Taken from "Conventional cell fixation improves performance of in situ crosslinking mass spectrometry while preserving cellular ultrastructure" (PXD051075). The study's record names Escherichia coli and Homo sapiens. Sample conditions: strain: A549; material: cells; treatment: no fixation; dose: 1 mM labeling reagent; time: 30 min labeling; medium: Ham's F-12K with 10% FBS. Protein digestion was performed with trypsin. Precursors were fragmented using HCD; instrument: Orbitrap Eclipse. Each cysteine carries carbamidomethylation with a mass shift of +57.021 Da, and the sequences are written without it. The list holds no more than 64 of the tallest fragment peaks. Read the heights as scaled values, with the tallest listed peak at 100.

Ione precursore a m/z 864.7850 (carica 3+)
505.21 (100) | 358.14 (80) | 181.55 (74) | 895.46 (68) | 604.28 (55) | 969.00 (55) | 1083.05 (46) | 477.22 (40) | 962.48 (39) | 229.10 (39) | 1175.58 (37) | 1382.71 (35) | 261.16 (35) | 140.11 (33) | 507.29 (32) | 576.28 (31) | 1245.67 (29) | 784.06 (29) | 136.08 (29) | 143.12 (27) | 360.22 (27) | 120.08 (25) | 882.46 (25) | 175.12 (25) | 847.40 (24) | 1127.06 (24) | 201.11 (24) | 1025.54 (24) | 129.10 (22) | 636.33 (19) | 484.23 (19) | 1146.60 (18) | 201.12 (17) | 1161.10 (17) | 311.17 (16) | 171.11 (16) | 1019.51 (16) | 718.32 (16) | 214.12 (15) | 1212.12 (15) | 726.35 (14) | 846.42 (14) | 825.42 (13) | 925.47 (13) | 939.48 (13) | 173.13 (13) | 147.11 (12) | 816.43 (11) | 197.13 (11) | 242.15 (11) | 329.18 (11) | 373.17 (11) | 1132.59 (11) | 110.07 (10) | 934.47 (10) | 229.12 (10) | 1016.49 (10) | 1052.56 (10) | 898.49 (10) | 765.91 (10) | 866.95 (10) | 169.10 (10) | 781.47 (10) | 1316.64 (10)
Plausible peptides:
- GITGVDLFGTTDAVVK(+56.03)HVLEGHDR (confidence 90%)
Modifications: propionylation on K16 | Elemental formula: C114H182N32O37 | Theoretical neutral mass: 2591.3344 Da | Share of listed intensity explained: 33% | Backbone bonds with an ion: 17 of 23 | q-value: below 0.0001 | Taxon: Homo sapiens | Observed mass: 2591.333 Da
Annotation:
y_1 175.12
y_4 484.23
y_6 726.35
y_7 825.42
y_8 962.48
y_9 1146.60
y_10 1245.67
y_13 2+ 765.91
y_14 2+ 816.43
y_15 2+ 866.95
y_16 2+ 895.46
y_17 2+ 969.00
y_18 2+ 1025.54
y_19 2+ 1083.05
y_20 2+ 1132.59
y_21 2+ 1161.10
b_2 171.11
b_4 329.18
b_4-H2O 311.17
a_2 143.12
int TGVD 373.17
imm. H 110.07
imm. F 120.08